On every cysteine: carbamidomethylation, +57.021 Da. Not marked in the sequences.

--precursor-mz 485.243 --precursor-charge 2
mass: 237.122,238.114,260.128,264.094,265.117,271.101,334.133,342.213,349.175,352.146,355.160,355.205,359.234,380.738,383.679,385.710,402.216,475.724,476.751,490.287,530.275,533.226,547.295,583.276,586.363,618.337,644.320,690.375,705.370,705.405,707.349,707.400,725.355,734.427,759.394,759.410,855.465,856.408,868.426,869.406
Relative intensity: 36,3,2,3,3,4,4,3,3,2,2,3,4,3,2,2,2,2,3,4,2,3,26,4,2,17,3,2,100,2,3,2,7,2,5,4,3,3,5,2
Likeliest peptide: TYSAGMLAR
Match confidence: confident
Formula: C41H68N12O13S; From protein: ABC-type polysaccharide/polyol phosphate transport system, ATPase component (CCNA_00670, A0A0H3C5B4); Protein positions: 154-162; Precursor neutral mass: 968.471 Da; Order taken from the database: L7-R9
Identified fragments: {"705.370": "y7", "237.122": "a2", "547.295": "y5", "618.337": "y6", "868.426": "y8", "359.234": "y3", "490.287": "y4", "334.133": "b3-H2O", "342.213": "y3-NH3", "265.117": "b2", "352.146": "b3", "530.275": "y5-NH3"}

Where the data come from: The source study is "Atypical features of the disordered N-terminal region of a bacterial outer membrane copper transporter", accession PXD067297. In terms of species, the sample is from Caulobacter vibrioides NA1000. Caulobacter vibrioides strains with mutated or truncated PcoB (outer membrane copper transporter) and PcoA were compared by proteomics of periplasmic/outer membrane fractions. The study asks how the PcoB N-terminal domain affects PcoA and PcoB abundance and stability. Sample conditions: strain: NA1000; medium: PYE. Peptides were generated by digestion with trypsin. Data were collected on timsTOF Pro.